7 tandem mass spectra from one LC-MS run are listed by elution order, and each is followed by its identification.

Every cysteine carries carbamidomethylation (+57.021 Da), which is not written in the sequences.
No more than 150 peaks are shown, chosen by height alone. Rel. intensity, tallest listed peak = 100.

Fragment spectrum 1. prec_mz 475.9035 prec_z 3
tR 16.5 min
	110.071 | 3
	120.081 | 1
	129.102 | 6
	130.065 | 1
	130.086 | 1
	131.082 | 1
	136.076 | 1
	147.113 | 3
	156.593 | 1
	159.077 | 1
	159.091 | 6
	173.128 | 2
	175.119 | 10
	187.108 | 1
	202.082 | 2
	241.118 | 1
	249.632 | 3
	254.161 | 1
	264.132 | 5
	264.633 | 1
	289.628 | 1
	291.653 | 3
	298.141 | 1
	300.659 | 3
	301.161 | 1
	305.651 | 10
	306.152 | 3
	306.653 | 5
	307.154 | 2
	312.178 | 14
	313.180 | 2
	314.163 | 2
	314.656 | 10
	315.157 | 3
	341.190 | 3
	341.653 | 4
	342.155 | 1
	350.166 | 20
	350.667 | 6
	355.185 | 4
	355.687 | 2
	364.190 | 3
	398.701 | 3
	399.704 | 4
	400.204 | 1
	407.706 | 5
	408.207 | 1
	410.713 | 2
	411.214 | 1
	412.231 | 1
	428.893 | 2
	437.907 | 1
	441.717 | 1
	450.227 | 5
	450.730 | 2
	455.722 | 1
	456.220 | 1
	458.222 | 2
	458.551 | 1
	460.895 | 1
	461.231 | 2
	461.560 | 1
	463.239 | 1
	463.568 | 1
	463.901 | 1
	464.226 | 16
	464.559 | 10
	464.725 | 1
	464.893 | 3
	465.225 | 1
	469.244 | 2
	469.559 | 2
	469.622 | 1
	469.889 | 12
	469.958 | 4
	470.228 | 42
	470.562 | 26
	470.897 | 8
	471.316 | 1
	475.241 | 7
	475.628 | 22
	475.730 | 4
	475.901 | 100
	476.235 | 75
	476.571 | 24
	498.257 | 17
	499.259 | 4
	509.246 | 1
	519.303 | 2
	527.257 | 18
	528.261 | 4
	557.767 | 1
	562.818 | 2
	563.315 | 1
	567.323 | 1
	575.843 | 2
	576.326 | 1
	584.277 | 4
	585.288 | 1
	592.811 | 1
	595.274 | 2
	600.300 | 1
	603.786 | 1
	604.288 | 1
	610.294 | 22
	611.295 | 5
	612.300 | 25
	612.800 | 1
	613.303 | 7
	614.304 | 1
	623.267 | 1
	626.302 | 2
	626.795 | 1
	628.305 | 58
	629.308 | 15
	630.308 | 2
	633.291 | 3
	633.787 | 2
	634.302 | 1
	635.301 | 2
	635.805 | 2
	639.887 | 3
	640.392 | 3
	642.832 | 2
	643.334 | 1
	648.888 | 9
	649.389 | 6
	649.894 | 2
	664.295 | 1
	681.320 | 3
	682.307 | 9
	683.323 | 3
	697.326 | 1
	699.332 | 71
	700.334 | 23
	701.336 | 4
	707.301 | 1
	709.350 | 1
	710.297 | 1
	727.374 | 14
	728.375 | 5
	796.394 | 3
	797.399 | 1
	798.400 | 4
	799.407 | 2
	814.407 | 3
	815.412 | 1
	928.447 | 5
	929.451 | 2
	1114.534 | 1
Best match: PRGTDTVSNWHR
Confidence in the match: almost certain, 99%
Formula: C60H92N22O19; Calculated monoisotopic mass: 1424.6909 Da; Precursor neutral mass: 1424.689 Da
Fragment ions: imm(H) 110.07 | internal-GT-CO 131.08 | y2++ 156.59 | internal-GT 159.08 | imm(W) 159.09 | y1 175.12 | internal-VS 187.11 | internal-SN 202.08 | y3-NH3++ 241.12 | y3++ 249.63 | b2 254.16 | b5++ 264.13 | b5++ iso1 264.63 | y4-NH3++ 298.14 | b6-H2O++ 305.65 | b6-H2O++ iso1 306.15 | y2 312.18 | y2 iso1 313.18 | b6++ 314.66 | b6++ iso1 315.16 | y5-NH3++ 341.65 | y5-NH3++ iso1 342.16 | y5++ 350.17 | y5++ iso1 350.67 | b7-H2O++ 355.19 | b7-H2O++ iso1 355.69 | b7++ 364.19 | b8-H2O++ 398.70 | y6++ 399.70 | y6++ iso1 400.20 | b8++ 407.71 | b8++ iso1 408.21 | b4 412.23 | y7-NH3++ 441.72 | y7++ 450.23 | y7++ iso1 450.73 | b9-H2O++ 455.72 | b9-H2O++ iso1 456.22 | precursor-NH3+++ 470.23 | precursor-NH3+++ iso1 470.56 | precursor-NH3+++ iso2 470.90 | precursor+++ 475.90 | precursor+++ iso1 476.24 | precursor+++ iso2 476.57 | y3 498.26 | a5 499.26 | b5-H2O 509.25 | b5 527.26 | b5 iso1 528.26 | b10++ 557.77 | y4-NH3 595.27 | b6-H2O 610.29 | b6-H2O iso1 611.30 | y4 612.30 | y4 iso1 613.30 | y4 iso2 614.30 | b11++ 626.30 | b6 628.31 | b6 iso1 629.31 | b6 iso2 630.31 | y5-H2O 681.32 | y5-NH3 682.31 | y5 699.33 | y5 iso1 700.33 | y5 iso2 701.34 | b7 727.37 | b7 iso1 728.38 | b8-H2O 796.39 | b8-H2O iso1 797.40 | y6 798.40 | y6 iso1 799.41 | b8 814.41 | b8 iso1 815.41 | b9 928.45 | b9 iso1 929.45 | b10 1114.53

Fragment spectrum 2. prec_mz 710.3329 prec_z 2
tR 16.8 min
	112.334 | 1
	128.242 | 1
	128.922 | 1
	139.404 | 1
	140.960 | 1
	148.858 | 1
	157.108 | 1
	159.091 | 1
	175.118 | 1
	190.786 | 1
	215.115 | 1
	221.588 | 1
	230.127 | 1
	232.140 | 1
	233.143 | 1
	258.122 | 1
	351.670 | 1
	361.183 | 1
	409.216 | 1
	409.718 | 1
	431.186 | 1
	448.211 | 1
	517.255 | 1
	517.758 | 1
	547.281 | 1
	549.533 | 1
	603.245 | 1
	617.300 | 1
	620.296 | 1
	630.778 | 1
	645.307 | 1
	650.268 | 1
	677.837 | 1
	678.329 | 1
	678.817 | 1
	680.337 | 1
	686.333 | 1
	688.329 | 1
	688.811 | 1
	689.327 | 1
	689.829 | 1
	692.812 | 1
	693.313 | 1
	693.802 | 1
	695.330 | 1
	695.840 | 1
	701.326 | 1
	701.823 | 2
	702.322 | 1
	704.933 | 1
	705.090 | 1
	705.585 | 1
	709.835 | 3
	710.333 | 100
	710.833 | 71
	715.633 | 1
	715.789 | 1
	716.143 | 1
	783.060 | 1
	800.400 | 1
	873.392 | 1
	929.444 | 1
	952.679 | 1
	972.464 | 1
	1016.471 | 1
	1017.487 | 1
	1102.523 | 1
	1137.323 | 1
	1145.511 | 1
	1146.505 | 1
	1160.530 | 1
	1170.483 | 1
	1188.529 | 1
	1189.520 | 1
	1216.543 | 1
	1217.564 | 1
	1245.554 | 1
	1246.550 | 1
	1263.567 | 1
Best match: WAESENRVSEGR
Confidence in the match: almost certain, 99%
Formula: C58H90N20O22; Calculated monoisotopic mass: 1418.6539 Da; Precursor neutral mass: 1418.651 Da
Fragment ions: y1-H2O 157.11 | imm(W) 159.09 | y1 175.12 | y2-NH3 215.12 | a2 230.13 | y2 232.14 | y2 iso1 233.14 | b2 258.12 | y3 361.18 | y7++ 409.22 | y7++ iso1 409.72 | y4-NH3 431.19 | y4 448.21 | y9++ 517.26 | y9++ iso1 517.76 | y5 547.28 | b5 603.25 | y11++ 617.30 | precursor-H2O++ 701.33 | precursor-NH3++ 701.82 | precursor-NH3++ iso1 702.32 | precursor++ 710.33 | precursor++ iso1 710.83 | y7-NH3 800.40 | b7 873.39 | y8-NH3 929.44 | b8 972.46 | y9-NH3 1016.47 | y10-NH3 1145.51 | y10-NH3 iso1 1146.51 | a10 1160.53 | b10 1188.53 | y11-NH3 1216.54 | b11 1245.55 | b11 iso1 1246.55

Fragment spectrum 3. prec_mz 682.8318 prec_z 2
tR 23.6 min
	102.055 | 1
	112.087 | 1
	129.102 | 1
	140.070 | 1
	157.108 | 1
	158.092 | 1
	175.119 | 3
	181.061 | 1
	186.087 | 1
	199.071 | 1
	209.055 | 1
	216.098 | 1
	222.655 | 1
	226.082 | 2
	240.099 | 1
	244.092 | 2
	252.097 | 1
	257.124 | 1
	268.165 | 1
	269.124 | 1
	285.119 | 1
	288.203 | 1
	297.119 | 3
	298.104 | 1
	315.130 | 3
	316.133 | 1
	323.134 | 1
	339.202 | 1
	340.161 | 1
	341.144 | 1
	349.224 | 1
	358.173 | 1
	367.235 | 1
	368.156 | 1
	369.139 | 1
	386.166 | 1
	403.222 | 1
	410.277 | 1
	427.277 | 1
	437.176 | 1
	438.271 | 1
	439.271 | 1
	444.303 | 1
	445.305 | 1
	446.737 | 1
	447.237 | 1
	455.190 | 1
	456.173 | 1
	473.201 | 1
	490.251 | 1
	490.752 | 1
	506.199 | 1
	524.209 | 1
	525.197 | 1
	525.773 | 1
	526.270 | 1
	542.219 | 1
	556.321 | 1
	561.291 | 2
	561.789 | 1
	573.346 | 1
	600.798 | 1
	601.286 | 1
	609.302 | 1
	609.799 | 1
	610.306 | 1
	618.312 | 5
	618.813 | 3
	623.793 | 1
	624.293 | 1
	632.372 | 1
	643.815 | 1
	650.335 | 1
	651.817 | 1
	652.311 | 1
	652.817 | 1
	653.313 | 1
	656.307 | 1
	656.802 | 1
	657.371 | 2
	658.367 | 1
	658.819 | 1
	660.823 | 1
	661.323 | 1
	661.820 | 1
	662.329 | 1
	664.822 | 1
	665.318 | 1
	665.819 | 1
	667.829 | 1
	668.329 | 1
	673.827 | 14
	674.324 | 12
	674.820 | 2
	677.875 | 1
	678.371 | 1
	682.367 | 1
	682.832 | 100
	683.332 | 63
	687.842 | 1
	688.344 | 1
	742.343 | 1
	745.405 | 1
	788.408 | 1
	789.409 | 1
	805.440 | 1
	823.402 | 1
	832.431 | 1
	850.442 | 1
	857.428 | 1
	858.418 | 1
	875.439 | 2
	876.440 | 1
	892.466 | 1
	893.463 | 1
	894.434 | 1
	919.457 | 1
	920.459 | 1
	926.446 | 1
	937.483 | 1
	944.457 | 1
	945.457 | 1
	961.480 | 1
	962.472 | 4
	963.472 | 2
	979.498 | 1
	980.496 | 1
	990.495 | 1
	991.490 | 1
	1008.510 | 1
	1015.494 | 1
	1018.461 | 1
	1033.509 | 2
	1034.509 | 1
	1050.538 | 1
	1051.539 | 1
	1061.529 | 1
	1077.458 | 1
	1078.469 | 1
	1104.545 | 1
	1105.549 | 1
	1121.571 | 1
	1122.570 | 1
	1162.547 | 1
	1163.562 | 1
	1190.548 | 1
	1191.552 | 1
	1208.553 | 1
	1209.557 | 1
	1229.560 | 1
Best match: ENAASSMTERLR
Confidence in the match: almost certain, 99%
Formula: C53H93N19O21S; Calculated monoisotopic mass: 1363.6514 Da; Precursor neutral mass: 1363.649 Da
Fragment ions: a1 102.06 | imm(R-NH3) 112.09 | y1-H2O 157.11 | y1-NH3 158.09 | y1 175.12 | internal-NA 186.09 | a2 216.10 | b2-H2O 226.08 | b2 244.09 | internal-NAA 257.12 | y2 288.20 | b3-H2O 297.12 | b3-NH3 298.10 | b3 315.13 | b3 iso1 316.13 | a4 358.17 | b4-H2O 368.16 | b4-NH3 369.14 | b4 386.17 | y6++ 403.22 | y3-NH3 427.28 | y3 444.30 | y3 iso1 445.31 | y7++ 446.74 | y7++ iso1 447.24 | b5-H2O 455.19 | b5-NH3 456.17 | b5 473.20 | y8++ 490.25 | y8++ iso1 490.75 | y9++ 525.77 | y9++ iso1 526.27 | b6-H2O 542.22 | y4-NH3 556.32 | y10++ 561.29 | y10++ iso1 561.79 | y4 573.35 | y11-H2O++ 609.30 | y11-NH3++ 609.80 | y11-NH3++ iso1 610.31 | y11++ 618.31 | y11++ iso1 618.81 | y5-NH3 657.37 | precursor-H2O++ 673.83 | precursor-H2O++ iso1 674.32 | precursor-H2O++ iso2 674.82 | precursor++ 682.83 | precursor++ iso1 683.33 | y6-NH3 788.41 | y6-NH3 iso1 789.41 | y6 805.44 | y7-NH3 875.44 | y7-NH3 iso1 876.44 | y7 892.47 | y7 iso1 893.46 | y8-H2O 961.48 | y8-NH3 962.47 | y8-NH3 iso1 963.47 | y8 979.50 | y8 iso1 980.50 | y9-NH3 1033.51 | y9-NH3 iso1 1034.51 | y9 1050.54 | y9 iso1 1051.54 | b10 1077.46 | b10 iso1 1078.47 | y10-NH3 1104.55 | y10-NH3 iso1 1105.55 | y10 1121.57 | y10 iso1 1122.57 | a11 1162.55 | b11 1190.55 | b11 iso1 1191.55

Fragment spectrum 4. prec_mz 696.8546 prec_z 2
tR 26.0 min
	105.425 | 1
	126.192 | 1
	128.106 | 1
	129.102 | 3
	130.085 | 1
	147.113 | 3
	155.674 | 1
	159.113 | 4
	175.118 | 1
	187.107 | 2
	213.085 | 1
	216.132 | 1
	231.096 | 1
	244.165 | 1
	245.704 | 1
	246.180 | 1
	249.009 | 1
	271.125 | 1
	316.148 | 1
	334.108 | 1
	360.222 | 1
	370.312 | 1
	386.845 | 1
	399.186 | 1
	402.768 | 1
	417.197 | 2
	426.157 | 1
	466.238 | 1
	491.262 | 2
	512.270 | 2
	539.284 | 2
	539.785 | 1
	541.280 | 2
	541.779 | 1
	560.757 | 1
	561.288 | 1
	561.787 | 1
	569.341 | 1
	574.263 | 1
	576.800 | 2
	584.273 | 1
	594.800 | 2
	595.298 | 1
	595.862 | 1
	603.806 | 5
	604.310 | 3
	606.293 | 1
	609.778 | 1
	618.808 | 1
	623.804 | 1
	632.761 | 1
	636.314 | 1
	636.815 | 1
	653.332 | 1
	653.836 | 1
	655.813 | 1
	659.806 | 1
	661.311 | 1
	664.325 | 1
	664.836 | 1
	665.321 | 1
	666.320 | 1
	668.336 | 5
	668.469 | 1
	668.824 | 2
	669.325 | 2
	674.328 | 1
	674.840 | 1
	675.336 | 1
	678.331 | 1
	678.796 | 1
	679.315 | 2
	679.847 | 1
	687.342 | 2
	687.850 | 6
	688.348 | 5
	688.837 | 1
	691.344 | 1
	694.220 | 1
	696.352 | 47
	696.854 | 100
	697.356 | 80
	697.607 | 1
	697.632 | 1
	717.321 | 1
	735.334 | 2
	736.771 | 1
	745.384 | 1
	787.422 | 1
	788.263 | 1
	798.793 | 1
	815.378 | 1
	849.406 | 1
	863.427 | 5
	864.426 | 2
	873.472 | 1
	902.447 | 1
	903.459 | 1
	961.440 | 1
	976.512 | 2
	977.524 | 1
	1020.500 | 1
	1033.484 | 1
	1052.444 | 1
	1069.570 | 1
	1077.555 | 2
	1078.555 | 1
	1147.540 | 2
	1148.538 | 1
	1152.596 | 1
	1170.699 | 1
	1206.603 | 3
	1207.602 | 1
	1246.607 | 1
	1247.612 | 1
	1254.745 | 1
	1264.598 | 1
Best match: SVETIKEDMNVK
Confidence in the match: almost certain, 99%
Formula: C58H101N15O22S; Calculated monoisotopic mass: 1391.6966 Da; Precursor neutral mass: 1391.695 Da
Fragment ions: y1-H2O 129.10 | y1-NH3 130.09 | y1 147.11 | a2 159.11 | b2 187.11 | internal-ET-H2O 213.09 | internal-ET 231.10 | y2 246.18 | b3 316.15 | y3 360.22 | b4-H2O 399.19 | b4 417.20 | y4 491.26 | b5-H2O 512.27 | y9++ 539.28 | y9++ iso1 539.79 | b10++ 574.26 | y10-H2O++ 594.80 | y10-H2O++ iso1 595.30 | y10++ 603.81 | y10++ iso1 604.31 | y5 606.29 | b11++ 623.80 | y11++ 653.33 | y11++ iso1 653.84 | precursor-H2O++ 687.85 | precursor-H2O++ iso1 688.35 | precursor++ 696.85 | precursor++ iso1 697.36 | y6-H2O 717.32 | y6 735.33 | b7 787.42 | y7 863.43 | y7 iso1 864.43 | b8 902.45 | y8 976.51 | b9 1033.48 | y9 1077.56 | y9 iso1 1078.56 | b10 1147.54 | b10 iso1 1148.54 | y10 1206.60 | y10 iso1 1207.60 | b11 1246.61 | b11 iso1 1247.61

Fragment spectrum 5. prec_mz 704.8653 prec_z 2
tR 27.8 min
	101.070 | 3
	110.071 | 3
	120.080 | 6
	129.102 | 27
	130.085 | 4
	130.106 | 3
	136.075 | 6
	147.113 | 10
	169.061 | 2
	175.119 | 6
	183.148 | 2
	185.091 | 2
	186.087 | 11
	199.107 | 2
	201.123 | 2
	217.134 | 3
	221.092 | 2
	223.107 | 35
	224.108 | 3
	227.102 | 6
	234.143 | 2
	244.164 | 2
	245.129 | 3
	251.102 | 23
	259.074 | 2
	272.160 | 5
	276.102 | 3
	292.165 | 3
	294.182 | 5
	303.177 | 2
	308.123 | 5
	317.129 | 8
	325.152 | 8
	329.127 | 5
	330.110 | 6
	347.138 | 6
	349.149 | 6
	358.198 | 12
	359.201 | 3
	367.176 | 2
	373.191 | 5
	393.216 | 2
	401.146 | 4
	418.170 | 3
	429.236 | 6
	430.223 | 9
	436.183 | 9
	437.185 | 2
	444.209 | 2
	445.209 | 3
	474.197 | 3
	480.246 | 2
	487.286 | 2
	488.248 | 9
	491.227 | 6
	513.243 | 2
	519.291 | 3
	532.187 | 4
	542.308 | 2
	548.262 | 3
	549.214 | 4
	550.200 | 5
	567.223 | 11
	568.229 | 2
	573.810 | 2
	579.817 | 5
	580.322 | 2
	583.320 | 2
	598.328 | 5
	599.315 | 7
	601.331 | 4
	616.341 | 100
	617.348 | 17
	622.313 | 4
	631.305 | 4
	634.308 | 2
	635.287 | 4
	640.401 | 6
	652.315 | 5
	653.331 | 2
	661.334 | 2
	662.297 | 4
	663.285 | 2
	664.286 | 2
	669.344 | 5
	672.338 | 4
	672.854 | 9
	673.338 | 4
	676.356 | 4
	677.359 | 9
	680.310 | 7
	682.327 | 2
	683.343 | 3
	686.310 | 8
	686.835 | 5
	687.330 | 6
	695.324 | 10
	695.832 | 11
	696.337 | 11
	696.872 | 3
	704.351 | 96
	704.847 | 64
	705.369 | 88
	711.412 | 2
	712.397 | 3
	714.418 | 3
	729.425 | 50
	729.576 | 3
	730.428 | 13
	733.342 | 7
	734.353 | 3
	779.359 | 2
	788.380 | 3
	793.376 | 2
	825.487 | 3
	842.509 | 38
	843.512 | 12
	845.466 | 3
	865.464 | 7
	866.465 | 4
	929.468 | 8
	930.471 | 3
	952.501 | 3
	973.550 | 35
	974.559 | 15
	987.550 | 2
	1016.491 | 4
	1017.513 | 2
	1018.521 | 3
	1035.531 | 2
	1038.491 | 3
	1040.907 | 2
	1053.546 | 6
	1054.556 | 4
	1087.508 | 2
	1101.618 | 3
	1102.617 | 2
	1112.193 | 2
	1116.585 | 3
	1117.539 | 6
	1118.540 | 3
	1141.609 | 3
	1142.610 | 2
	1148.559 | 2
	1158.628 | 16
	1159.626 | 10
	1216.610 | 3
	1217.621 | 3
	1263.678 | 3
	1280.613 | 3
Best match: SYGQMIIPSREK
Confidence in the match: almost certain, 99%
Formula: C61H101N17O19S; Calculated monoisotopic mass: 1407.7180 Da; Precursor neutral mass: 1407.716 Da
Fragment ions: imm(Q) 101.07 | y1-H2O 129.10 | y1-NH3 130.09 | y1-H2O iso1 130.11 | imm(Y) 136.08 | y1 147.11 | internal-PS 185.09 | internal-GQ 186.09 | internal-YG 221.09 | a2 223.11 | a2 iso1 224.11 | internal-MI 245.13 | b2 251.10 | b3 308.12 | internal-GQM 317.13 | internal-YGQ 349.15 | internal-QMI 373.19 | b4-H2O 418.17 | b4 436.18 | b4 iso1 437.19 | y4 519.29 | b5-H2O 549.21 | b5-NH3 550.20 | b5 567.22 | b5 iso1 568.23 | y10++ 579.82 | y10++ iso1 580.32 | y5-H2O 598.33 | y5-NH3 599.32 | y5 616.34 | y5 iso1 617.35 | a6 652.32 | b6-H2O 662.30 | b6-NH3 663.29 | b6 680.31 | y6-H2O 711.41 | y6-NH3 712.40 | y6 729.43 | y6 iso1 730.43 | y7-NH3 825.49 | y7 842.51 | y7 iso1 843.51 | y8 973.55 | y8 iso1 974.56 | y9 1101.62 | y9 iso1 1102.62 | y10-NH3 1141.61 | y10-NH3 iso1 1142.61 | y10 1158.63 | y10 iso1 1159.63

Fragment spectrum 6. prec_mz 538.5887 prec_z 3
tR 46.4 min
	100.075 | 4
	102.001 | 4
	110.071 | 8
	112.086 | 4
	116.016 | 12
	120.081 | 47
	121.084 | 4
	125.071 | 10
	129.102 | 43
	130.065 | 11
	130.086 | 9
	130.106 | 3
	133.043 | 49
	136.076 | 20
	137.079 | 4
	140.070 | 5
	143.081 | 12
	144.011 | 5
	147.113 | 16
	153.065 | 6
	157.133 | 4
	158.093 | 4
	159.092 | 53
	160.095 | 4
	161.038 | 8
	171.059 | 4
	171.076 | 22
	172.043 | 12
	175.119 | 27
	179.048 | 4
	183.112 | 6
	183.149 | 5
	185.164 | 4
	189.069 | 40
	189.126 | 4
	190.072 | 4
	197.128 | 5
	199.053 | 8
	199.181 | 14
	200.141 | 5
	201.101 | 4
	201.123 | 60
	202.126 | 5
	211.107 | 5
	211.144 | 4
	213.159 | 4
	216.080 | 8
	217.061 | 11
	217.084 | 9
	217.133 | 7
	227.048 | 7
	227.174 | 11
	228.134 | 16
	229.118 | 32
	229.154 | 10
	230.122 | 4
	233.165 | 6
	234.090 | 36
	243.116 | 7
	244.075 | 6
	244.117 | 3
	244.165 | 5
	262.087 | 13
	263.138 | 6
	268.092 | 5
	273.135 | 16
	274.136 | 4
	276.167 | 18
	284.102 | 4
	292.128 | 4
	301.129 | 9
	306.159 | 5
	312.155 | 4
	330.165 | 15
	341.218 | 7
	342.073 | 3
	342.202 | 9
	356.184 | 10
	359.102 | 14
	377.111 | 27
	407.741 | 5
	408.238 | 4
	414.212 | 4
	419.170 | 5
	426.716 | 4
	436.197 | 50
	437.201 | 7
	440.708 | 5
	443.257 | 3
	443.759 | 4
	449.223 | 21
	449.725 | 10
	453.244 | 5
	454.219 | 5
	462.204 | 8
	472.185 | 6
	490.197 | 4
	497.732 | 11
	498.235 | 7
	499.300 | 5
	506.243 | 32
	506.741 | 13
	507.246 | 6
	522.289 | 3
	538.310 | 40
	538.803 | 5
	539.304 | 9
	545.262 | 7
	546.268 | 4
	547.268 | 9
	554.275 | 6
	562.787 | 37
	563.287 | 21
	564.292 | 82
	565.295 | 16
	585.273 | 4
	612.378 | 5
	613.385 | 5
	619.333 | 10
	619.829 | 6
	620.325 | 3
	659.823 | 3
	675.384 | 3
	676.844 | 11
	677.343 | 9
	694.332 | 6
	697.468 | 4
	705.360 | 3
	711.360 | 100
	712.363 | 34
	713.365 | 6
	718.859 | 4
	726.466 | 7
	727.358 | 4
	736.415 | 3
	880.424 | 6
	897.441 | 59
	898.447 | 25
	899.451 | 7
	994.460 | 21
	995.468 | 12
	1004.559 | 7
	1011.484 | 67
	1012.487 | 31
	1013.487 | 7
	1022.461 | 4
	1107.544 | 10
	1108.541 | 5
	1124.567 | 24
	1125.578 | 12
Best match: CTDILNWFKCTR
Confidence in the match: almost certain, 99%
Formula: C70H108N20O20S2; Calculated monoisotopic mass: 1612.7490 Da; Precursor neutral mass: 1612.744 Da
Fragment ions: imm(R-NH3) 112.09 | imm(F) 120.08 | imm(F) iso1 121.08 | a1 133.04 | y1-NH3 158.09 | imm(W) 159.09 | imm(W) iso1 160.10 | y1 175.12 | internal-IL-CO 199.18 | internal-LN-CO 200.14 | internal-DI-CO 201.12 | internal-DI-CO iso1 202.13 | internal-TD 217.08 | internal-IL 227.17 | internal-LN 228.13 | internal-DI 229.12 | internal-DI iso1 230.12 | a2 234.09 | b2-H2O 244.08 | b2 262.09 | internal-NW-CO 273.14 | internal-NW-CO iso1 274.14 | y2 276.17 | internal-NW 301.13 | internal-TDI-H2O 312.16 | internal-TDI 330.17 | internal-ILN 341.22 | internal-DIL 342.20 | y5++ 356.18 | b3-H2O 359.10 | b3 377.11 | internal-LNW 414.21 | y3-NH3 419.17 | y3 436.20 | y3 iso1 437.20 | y6-NH3++ 440.71 | y6++ 449.22 | y6++ iso1 449.73 | a4 462.20 | b4-H2O 472.19 | b4 490.20 | y7-NH3++ 497.73 | y7-NH3++ iso1 498.24 | y7++ 506.24 | y7++ iso1 506.74 | y7++ iso2 507.25 | y4-NH3 547.27 | y8-NH3++ 554.28 | y8++ 562.79 | y8++ iso1 563.29 | y4 564.29 | y4 iso1 565.30 | b5-H2O 585.27 | y9++ 619.33 | y9++ iso1 619.83 | y9++ iso2 620.33 | y10++ 676.84 | y10++ iso1 677.34 | y5-NH3 694.33 | y5 711.36 | y5 iso1 712.36 | y5 iso2 713.37 | y11-NH3++ 718.86 | y6 897.44 | y6 iso1 898.45 | y6 iso2 899.45 | y7-NH3 994.46 | y7-NH3 iso1 995.47 | y7 1011.48 | y7 iso1 1012.49 | y7 iso2 1013.49 | y8-NH3 1107.54 | y8-NH3 iso1 1108.54 | y8 1124.57 | y8 iso1 1125.58

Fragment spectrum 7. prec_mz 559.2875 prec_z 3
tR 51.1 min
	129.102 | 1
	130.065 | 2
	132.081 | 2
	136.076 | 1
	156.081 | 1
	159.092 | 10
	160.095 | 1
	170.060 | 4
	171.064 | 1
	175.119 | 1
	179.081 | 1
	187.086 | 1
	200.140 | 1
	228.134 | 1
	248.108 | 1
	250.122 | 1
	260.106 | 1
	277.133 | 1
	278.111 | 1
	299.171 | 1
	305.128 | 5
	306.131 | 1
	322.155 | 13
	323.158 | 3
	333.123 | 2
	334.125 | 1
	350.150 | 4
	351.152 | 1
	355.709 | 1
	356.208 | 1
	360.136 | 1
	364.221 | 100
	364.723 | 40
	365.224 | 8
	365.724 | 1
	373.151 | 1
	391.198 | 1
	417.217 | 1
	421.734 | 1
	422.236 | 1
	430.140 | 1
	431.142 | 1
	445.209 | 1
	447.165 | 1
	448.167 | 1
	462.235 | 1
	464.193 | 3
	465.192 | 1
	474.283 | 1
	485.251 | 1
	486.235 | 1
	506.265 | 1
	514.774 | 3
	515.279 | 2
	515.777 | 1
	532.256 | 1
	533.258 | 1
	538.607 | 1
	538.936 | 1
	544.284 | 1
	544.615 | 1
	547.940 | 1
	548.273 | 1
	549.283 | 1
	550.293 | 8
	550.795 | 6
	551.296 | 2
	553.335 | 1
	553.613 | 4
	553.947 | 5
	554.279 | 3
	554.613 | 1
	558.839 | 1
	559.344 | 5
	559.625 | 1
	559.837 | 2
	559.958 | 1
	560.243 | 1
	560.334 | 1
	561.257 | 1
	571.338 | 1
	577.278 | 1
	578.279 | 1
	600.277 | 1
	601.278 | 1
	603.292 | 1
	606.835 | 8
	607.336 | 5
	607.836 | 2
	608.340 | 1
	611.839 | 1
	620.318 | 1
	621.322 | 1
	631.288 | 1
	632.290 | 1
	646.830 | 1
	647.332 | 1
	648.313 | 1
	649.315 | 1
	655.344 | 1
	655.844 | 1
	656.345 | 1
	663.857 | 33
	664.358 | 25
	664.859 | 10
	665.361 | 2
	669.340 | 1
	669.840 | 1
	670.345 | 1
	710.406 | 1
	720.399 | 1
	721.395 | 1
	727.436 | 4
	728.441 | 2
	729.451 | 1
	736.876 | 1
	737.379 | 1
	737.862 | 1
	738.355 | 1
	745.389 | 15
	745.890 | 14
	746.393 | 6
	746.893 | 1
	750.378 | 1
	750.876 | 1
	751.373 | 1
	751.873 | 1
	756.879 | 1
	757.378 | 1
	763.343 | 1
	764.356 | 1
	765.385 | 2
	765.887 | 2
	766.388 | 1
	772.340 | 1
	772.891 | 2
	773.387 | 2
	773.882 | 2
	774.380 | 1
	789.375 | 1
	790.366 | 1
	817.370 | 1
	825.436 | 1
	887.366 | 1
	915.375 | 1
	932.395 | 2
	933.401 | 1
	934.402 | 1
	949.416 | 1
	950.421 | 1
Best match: WYNLAWDPRLWR
Confidence in the match: almost certain, 99%
Formula: C82H110N22O17; Calculated monoisotopic mass: 1674.8419 Da; Precursor neutral mass: 1674.841 Da
Fragment ions: imm(Y) 136.08 | imm(W) 159.09 | imm(W) iso1 160.10 | y1 175.12 | internal-NL-CO 200.14 | internal-NL 228.13 | internal-YN 278.11 | internal-NLA 299.17 | a2 322.16 | a2 iso1 323.16 | b2 350.15 | b2 iso1 351.15 | y5-NH3++ 355.71 | y5-NH3++ iso1 356.21 | y5++ 364.22 | y5++ iso1 364.72 | y5++ iso2 365.22 | y5++ iso3 365.72 | internal-AWD 373.15 | internal-YNL 391.20 | y6++ 421.73 | y6++ iso1 422.24 | b3-NH3 447.17 | b3-NH3 iso1 448.17 | internal-YNLA 462.24 | b3 464.19 | b3 iso1 465.19 | y3 474.28 | internal-NLAW 485.25 | internal-LAWD 486.24 | y7-NH3++ 506.27 | y7++ 514.77 | y7++ iso1 515.28 | y7++ iso2 515.78 | a4 549.28 | y8++ 550.29 | y8++ iso1 550.80 | y8++ iso2 551.30 | precursor-NH3+++ 553.61 | precursor-NH3+++ iso1 553.95 | precursor-NH3+++ iso2 554.28 | precursor-NH3+++ iso3 554.61 | b4 577.28 | b4 iso1 578.28 | y9++ 606.84 | y9++ iso1 607.34 | y9++ iso2 607.84 | y9++ iso3 608.34 | a5 620.32 | a5 iso1 621.32 | b5-NH3 631.29 | b5-NH3 iso1 632.29 | b5 648.31 | b5 iso1 649.32 | y10-NH3++ 655.34 | y10-NH3++ iso1 655.84 | y10-NH3++ iso2 656.35 | y10++ 663.86 | y10++ iso1 664.36 | y10++ iso2 664.86 | y10++ iso3 665.36 | y5-NH3 710.41 | y5 727.44 | y5 iso1 728.44 | y11-NH3++ 736.88 | y11-NH3++ iso1 737.38 | y11++ 745.39 | y11++ iso1 745.89 | y11++ iso2 746.39 | y11++ iso3 746.89 | b11++ 751.37 | b11++ iso1 751.87 | b6-NH3 817.37 | y6-NH3 825.44 | b7-NH3 932.40 | b7-NH3 iso1 933.40 | b7-NH3 iso2 934.40 | b7 949.42 | b7 iso1 950.42

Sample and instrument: Sample conditions: run type: standard. The fragmentation method was HCD. No biological sample was used; the peptides were synthesised.